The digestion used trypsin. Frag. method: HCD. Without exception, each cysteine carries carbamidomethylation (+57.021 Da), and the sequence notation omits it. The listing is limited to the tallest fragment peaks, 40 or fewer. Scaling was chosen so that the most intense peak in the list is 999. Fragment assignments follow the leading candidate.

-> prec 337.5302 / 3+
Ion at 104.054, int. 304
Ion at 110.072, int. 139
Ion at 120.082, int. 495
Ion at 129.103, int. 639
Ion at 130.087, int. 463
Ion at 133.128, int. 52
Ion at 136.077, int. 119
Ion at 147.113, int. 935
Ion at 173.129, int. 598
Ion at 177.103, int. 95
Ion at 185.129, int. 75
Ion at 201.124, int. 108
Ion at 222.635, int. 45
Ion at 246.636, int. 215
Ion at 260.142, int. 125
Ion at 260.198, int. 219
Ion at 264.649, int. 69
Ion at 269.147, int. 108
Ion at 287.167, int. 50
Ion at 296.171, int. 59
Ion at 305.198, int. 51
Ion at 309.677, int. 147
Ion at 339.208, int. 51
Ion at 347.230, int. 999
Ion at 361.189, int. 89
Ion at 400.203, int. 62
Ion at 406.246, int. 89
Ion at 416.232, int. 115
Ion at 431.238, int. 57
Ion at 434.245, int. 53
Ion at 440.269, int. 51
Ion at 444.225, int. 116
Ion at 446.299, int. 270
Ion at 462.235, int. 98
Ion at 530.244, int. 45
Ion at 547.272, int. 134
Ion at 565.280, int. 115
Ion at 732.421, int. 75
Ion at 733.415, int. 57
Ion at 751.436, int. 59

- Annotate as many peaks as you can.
  y1 +K (147.113), y2 +L (260.198), y3 +S (347.230), y4 +V (446.299), y7 +GFT (751.436), y8++ +K (440.269), b2 +MK (260.142), b5 +GFT (565.280), y1-H2O (129.103), y1-NH3 (130.087), b5-H2O (547.272), TV-CO internal (173.129), TV internal (201.124), KGFT internal (434.245), immonium M (104.054), immonium F (120.082)

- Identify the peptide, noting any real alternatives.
    MKGFTVSLK	almost certain